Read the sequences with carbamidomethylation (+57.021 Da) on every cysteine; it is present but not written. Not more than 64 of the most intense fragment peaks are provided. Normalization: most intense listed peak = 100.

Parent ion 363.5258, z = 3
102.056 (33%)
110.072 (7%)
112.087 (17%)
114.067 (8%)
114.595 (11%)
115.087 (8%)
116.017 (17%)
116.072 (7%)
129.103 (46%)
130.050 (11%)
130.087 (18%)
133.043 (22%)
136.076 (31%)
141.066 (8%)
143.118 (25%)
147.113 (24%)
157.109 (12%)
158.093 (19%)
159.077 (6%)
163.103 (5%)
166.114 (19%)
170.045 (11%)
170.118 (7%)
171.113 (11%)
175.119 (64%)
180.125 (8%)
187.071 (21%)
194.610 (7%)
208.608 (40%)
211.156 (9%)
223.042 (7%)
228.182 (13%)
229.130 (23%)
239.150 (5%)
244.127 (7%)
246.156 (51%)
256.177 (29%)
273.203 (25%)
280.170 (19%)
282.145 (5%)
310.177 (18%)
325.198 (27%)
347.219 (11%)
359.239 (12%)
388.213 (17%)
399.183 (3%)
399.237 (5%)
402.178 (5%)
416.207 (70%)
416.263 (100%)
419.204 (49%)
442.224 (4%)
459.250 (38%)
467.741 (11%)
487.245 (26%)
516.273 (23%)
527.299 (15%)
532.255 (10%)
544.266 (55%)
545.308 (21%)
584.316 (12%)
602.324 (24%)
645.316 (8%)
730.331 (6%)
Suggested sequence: RVCAGEGLAR
Certainty: almost certain
Modified residues: only the fixed ones; Monoisotopic mass: 1087.5557 Da; Precursor mass error: -0.1 ppm; Matched intensity: 65%; Protein match: Cytochrome P450 2E1 (CYP2E1, P05181); Position in protein: 435-444; Protein's organism: Homo sapiens; Observed mass: 1087.556 Da; Order taken from the database: R1-V2
Ions assigned: 102.056 -> imm E, 112.087 -> imm R-17, 133.043 -> imm C(cam), 143.118 -> int(GL-28), 157.109 -> y1-18, 158.093 -> y1-17, 159.077 -> int(GE-28), 171.113 -> int(GL), 175.119 -> y1, 180.125 -> y3(2+), 187.071 -> int(GE), 208.608 -> b3(2+), 228.182 -> a2, 229.130 -> y2-17, 239.150 -> b2-17, 244.127 -> b4(2+), 246.156 -> y2, 256.177 -> b2, 359.239 -> y3, 388.213 -> a3, 399.183 -> b3-17, 399.237 -> y4-17, 416.207 -> b3, 416.263 -> y4, 459.250 -> a4, 487.245 -> b4, 516.273 -> a5, 527.299 -> y5-18, 544.266 -> b5, 545.308 -> y5, 584.316 -> y6-18, 602.324 -> y6, 730.331 -> b7

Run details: Organism of origin: Homo sapiens. Sample details: material: liver tissue; method: LC-MS/MS, Q Exactive HF. Protein digestion was performed with trypsin. Fragmentation was done with HCD.